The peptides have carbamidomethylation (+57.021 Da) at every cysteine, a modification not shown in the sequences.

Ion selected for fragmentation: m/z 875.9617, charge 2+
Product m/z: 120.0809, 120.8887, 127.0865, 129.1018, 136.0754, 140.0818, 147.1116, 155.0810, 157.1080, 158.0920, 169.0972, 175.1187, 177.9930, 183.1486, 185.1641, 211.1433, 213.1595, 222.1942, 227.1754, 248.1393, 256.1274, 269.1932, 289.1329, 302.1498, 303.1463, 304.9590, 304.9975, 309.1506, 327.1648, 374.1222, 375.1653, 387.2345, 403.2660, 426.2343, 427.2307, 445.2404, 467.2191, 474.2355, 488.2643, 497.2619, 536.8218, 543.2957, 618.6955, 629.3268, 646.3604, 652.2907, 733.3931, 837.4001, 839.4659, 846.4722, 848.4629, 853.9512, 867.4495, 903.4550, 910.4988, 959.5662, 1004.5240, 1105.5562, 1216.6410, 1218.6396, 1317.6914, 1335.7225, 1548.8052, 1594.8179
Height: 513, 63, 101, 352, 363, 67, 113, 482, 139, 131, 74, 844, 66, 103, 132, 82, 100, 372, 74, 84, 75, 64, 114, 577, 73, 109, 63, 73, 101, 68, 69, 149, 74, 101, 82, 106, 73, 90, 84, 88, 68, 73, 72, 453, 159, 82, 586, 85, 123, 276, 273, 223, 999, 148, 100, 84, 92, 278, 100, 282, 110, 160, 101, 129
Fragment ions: 175.1187 y1+ +R | 848.4629 y7+ | 1105.5562 y10+ +GAE | 1218.6396 y11+ +L | 1594.8179 y14+ +YNV | 646.3604 b5+ | 903.4550 b8+ +GAE | 1004.5240 b9+ +T | 1216.6410 b11+ +VL | 1317.6914 b12+ +T | 157.1080 y1-H2O+ | 158.0920 y1-NH3+ | 289.1329 y2-NH3+ | 303.1463 b2-NH3+ | 629.3268 b5-NH3+ | 543.2957 b10-H2O++ | 867.4495 parent-NH3++ | 474.2355 internal LTQM | 136.0754 immonium Y
Likeliest peptide: RYNVLGAETVLTQMR
Assignment confidence: secure
Close rivals: n/a
Mods: none; Chemical formula: C75H127N23O23S; Calculated monoisotopic mass: 1749.9196 Da; Explained intensity: 42%; Bonds covered: 8 of 14; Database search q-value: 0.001; From protein: Heterogeneous nuclear ribonucleoprotein U-like protein 2 (Hnrnpul2, Q00PI9); Residues: 478-492; Organism: Mus musculus; Order taken from the database: Y2-V4, G6-E8, V10-L11, Q13-M14

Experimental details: Sample: Mus musculus. Recorded for this sample: material: male germ cells; fraction: fraction 5. Cleavage enzyme: trypsin. Peptides were fragmented with HCD and the spectra were recorded on Q Exactive HF.